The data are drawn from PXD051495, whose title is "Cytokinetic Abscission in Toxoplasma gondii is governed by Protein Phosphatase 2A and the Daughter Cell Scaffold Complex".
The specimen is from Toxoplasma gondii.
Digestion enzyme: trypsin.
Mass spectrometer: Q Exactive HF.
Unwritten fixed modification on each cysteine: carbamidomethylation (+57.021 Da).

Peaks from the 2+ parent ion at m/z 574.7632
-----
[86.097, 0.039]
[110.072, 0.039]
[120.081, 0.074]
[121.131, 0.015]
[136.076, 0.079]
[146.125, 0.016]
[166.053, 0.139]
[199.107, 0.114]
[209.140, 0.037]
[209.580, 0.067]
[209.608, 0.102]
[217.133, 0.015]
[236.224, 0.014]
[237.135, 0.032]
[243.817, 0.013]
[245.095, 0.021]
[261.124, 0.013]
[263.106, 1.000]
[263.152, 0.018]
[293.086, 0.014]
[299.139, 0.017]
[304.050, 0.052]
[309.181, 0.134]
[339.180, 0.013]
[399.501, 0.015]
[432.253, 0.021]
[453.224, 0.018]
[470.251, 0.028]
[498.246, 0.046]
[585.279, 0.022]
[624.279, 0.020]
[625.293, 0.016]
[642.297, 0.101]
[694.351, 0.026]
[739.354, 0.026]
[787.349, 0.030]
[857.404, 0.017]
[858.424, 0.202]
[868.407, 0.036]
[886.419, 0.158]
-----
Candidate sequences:
1. HVGGFSGPFPM[Oxidation], probability 99%
PTMs: oxidation on M11 | Monoisotopic mass: 1147.5121 Da | Precursor error: -0.2 ppm | Share of listed intensity explained: 73% | Cleavages seen: 7 of 10 | Specificity: one end was not made by the enzyme | Stretches of unproven order: H1-V2, G3-F5
Ions assigned:
-----
[86.097, 0.039] (?)
[110.072, 0.039] (imm(H))
[120.081, 0.074] (imm(F))
[121.131, 0.015] (?)
[136.076, 0.079] (?)
[146.125, 0.016] (?)
[166.053, 0.139] (y1)
[199.107, 0.114] (y2-64)
[209.140, 0.037] (a2)
[209.580, 0.067] (?)
[209.608, 0.102] (?)
[217.133, 0.015] (?)
[236.224, 0.014] (?)
[237.135, 0.032] (b2)
[243.817, 0.013] (?)
[245.095, 0.021] (y2-18)
[261.124, 0.013] (?)
[263.106, 1.000] (y2)
[263.152, 0.018] (?)
[293.086, 0.014] (?)
[299.139, 0.017] (?)
[304.050, 0.052] (?)
[309.181, 0.134] (?)
[339.180, 0.013] (?)
[399.501, 0.015] (?)
[432.253, 0.021] (?)
[453.224, 0.018] (?)
[470.251, 0.028] (a5)
[498.246, 0.046] (b5)
[585.279, 0.022] (b6)
[624.279, 0.020] (?)
[625.293, 0.016] (?)
[642.297, 0.101] (b7)
[694.351, 0.026] (?)
[739.354, 0.026] (b8)
[787.349, 0.030] (?)
[857.404, 0.017] (?)
[858.424, 0.202] (a9)
[868.407, 0.036] (b9-18)
[886.419, 0.158] (b9)
-----